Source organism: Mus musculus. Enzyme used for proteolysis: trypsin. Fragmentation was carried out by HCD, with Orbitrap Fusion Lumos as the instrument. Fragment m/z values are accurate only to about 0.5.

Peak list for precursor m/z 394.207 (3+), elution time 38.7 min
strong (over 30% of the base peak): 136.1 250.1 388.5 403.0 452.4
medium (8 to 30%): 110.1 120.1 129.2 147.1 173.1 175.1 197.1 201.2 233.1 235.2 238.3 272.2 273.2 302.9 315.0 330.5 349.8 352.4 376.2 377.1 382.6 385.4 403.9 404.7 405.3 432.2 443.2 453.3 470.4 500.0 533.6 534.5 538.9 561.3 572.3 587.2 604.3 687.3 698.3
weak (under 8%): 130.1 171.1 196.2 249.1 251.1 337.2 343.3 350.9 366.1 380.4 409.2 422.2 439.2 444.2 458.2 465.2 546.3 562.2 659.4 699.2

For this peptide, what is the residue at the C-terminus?
Arginine (R)

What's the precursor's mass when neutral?
1179.599 Da, which is the difference m/z − 1.00728 multiplied by 3.

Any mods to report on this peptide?
The answer is no.

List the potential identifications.
NYVTVESGRR 0.99

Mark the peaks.
136.1 Imm-Y
175.1 y(1)
238.3 y(4)(2+)
250.1 a(2)
302.9 y(5)(2+)
352.4 y(6)(2+)
403.0 y(7)(2+)
452.4 y(8)(2+)
458.2 y(4)-NH3
604.3 y(5)